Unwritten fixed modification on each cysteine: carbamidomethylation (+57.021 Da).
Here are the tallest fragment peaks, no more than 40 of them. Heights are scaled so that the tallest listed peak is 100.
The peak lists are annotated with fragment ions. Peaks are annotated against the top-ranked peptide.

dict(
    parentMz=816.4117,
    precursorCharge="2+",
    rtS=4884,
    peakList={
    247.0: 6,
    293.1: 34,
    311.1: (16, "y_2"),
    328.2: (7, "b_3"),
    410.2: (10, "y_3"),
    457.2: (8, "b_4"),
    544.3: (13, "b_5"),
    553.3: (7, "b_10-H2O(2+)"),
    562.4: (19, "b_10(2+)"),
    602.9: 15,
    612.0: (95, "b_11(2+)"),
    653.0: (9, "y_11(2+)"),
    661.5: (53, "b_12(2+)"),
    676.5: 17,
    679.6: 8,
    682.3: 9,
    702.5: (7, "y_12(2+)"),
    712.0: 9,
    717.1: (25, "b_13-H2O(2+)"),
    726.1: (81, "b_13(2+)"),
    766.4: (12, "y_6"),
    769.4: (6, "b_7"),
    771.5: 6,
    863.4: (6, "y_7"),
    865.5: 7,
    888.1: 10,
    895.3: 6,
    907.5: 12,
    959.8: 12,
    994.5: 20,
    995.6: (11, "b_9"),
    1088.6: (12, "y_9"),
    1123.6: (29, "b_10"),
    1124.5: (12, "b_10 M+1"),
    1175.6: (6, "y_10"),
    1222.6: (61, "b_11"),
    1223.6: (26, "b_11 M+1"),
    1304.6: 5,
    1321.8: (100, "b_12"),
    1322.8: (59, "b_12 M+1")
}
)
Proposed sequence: DLVESPKPEQVVEY - 99%
Modifications: none; Chemical formula: C73H114N16O26; Precursor error: -0.1 ppm; Explained intensity: 80%; Cleavages seen: 11 of 13; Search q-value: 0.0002; Measured neutral mass: 1630.809 Da

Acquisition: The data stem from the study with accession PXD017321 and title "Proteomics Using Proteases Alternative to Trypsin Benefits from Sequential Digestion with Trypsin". The sample analysed here came from Schizosaccharomyces pombe OY26. The sample: strain: oy26; material: whole cell lysate; extract: in-gel digest with AspN. Digestion protease: Asp-N. Setup: LTQ Orbitrap Elite, CID. Fragment m/z values are accurate only to about 0.5.